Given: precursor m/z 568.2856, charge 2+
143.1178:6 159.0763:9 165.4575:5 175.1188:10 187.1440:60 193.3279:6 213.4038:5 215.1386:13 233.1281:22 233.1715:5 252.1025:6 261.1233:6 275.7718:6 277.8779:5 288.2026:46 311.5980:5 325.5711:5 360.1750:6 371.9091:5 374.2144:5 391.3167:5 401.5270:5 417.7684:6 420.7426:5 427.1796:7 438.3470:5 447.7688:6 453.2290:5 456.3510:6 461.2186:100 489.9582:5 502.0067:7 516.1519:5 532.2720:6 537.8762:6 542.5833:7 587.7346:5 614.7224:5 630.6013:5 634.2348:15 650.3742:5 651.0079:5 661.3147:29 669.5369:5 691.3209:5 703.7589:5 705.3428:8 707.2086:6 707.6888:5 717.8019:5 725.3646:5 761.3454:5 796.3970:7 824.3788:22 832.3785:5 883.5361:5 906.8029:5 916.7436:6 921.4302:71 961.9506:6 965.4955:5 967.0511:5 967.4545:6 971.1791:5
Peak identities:
175.1188 → y1
288.2026 → y2
532.2720 → y4
661.3147 → y5
824.3788 → y6
921.4302 → y7
461.2186 → y7²⁺
215.1386 → b2
187.1440 → a2
233.1281 → int(PY-CO)
261.1233 → int(PY)
634.2348 → int(PYEED)
Match: TLPYEEDIR
Match probability: 99%
Molecular formula: C50H78N12O18 | Monoisotopic mass: 1134.5557 Da | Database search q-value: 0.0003 | Source protein: Arylsulfatase (CHLRE_10g431800v5, A8IB85) | Protein positions: 376-384 | Observed mass: 1134.557 Da

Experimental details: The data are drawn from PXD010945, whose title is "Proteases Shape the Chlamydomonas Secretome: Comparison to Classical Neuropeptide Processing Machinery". Species: Chlamydomonas reinhardtii. The peptides come from proteins digested with trypsin. Instrument = Orbitrap Fusion.